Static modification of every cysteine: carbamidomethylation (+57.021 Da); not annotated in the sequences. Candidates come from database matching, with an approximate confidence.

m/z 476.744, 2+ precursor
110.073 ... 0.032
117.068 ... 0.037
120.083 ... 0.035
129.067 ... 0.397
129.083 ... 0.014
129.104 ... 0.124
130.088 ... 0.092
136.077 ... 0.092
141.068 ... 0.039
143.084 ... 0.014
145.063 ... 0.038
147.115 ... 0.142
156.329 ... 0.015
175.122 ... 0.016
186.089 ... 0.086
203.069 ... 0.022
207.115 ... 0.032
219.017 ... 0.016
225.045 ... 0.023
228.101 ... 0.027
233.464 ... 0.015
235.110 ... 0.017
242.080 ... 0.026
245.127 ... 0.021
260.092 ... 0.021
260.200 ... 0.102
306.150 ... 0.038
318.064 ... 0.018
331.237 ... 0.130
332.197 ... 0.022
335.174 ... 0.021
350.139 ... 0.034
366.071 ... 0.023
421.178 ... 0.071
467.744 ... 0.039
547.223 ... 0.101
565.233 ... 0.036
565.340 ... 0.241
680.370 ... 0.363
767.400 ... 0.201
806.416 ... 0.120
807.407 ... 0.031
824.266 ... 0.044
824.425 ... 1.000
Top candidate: GAGSDSFALK
Assignment confidence: 99%
Molecular formula: C41H65N11O15
Explained intensity: 85%
Bonds covered: 7 of 9
Protein match: Short/branched chain specific acyl-CoA dehydrogenase, mitochondrial (ACADSB, P45954)
Neutral mass: 951.473 Da
Fragment ions: 117.068 int GS-CO, 120.083 immonium F, 129.067 b2, 129.104 y1-H2O, 130.088 y1-NH3, 145.063 int GS, 147.115 y1, 186.089 b3, 203.069 int SD, 207.115 int SF-CO, 235.110 int SF, 242.080 int GSD-H2O, 260.092 int GSD, 260.200 y2, 306.150 int SFA, 331.237 y3, 350.139 int DSF, 421.178 int DSFA, 467.744 precursor-H2O++, 565.340 y5, 680.370 y6, 767.400 y7, 806.416 y8-H2O, 824.425 y8

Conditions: Sample organism: Homo sapiens. The experiment used HCD for fragmentation.